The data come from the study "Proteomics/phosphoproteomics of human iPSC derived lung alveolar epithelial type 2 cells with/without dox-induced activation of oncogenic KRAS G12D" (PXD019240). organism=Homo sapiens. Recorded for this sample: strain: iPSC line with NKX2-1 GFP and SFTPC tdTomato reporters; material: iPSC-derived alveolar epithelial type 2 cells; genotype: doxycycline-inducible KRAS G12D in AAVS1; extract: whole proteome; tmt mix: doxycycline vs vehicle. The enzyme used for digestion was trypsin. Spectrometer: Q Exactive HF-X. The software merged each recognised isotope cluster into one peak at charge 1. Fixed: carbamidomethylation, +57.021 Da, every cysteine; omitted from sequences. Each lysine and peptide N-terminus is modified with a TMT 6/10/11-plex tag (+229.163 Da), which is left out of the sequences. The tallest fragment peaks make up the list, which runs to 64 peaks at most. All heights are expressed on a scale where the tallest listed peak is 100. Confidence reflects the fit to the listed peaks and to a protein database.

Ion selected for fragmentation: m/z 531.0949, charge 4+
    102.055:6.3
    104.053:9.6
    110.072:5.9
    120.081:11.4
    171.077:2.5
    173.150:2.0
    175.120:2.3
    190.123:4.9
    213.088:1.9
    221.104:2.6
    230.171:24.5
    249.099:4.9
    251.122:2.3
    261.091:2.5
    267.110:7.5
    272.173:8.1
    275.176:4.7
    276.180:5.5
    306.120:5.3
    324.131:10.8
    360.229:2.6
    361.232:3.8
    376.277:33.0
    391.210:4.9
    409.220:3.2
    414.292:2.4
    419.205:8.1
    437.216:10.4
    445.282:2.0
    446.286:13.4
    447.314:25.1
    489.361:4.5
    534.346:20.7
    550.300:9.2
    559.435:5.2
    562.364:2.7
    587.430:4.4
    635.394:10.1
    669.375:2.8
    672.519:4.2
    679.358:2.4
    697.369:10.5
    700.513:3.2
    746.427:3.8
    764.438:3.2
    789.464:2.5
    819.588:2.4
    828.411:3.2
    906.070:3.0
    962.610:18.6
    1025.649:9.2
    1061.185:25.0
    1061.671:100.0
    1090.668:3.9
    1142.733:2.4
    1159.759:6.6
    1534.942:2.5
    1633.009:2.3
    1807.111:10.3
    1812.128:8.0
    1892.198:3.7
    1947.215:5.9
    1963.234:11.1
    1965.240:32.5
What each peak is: 376.28 is y1 +K; 489.36 is y2 +L; 1159.76 is y6; 1534.94 is y9 +LFD; 587.43 is b1 +K; 700.51 is b2 +L; 962.61 is b4 +FD; 1090.67 is b5 +Q; 1633.01 is b8 +ANK; 1142.73 is y6-NH3; 559.44 is a1; 672.52 is a2; 819.59 is a3; 1061.19 is precursor++; 120.08 is Imm-F; 230.17 is intact tag
First choice: KLFDQANKLK
Posterior probability: 0.99
Theoretical neutral mass: 2120.3493 Da
Matched intensity: 27%
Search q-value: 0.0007
Order not shown by the fragments: F3-D4, A6-K8